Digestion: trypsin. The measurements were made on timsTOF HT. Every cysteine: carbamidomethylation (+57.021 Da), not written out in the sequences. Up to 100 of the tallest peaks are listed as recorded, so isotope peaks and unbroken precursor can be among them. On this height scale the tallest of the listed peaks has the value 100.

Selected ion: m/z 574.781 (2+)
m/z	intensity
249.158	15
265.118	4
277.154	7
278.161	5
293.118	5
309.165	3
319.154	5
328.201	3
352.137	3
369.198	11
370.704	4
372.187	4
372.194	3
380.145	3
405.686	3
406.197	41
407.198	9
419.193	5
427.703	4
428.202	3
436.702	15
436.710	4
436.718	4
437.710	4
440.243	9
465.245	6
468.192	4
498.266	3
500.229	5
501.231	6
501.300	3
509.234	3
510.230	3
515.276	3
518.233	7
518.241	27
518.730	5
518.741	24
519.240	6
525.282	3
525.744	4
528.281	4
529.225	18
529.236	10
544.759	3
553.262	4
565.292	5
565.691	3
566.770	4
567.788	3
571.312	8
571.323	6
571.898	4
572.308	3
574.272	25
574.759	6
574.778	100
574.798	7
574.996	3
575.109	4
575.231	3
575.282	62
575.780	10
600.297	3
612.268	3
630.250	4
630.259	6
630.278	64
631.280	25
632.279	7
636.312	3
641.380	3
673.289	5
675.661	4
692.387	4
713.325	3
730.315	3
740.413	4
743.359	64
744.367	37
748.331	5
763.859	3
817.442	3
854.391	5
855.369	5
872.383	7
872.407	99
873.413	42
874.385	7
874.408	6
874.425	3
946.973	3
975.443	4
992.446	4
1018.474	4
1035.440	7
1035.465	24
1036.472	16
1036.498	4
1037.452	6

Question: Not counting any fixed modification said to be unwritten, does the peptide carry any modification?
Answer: No, none to report.

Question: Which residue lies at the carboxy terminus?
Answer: Arginine (R).

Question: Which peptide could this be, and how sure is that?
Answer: IYEITCHGR
ID confidence: 0.99

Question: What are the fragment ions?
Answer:
a(2)	249.16
y(4)²⁺	265.12
b(2)	277.15
y(3)	369.20
y(6)²⁺	372.19
b(3)	406.20
b(3)+i	407.20
y(7)-H2O²⁺	427.70
y(7)-H2O²⁺+i	428.20
y(7)²⁺	436.70
y(8)-H2O²⁺	509.23
y(8)²⁺	518.24
y(8)²⁺+i	518.74
y(8)²⁺+2i	519.24
y(4)	529.23
precursor²⁺	574.78
y(5)-H2O	612.27
y(5)	630.28
y(5)+i	631.28
y(5)+2i	632.28
y(6)	743.36
y(6)+i	744.37
y(7)-H2O	854.39
y(7)-NH3	855.37
y(7)	872.41
y(7)+i	873.41
y(8)	1035.47
y(8)+i	1036.47

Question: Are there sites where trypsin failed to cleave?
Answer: Zero.

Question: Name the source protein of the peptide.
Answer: pyruvate synthase (NEF87_002419, A0ABY6HRJ8), residues 34 to 42.

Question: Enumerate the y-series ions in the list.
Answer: y3, y4, y5, y6, y7 and y8.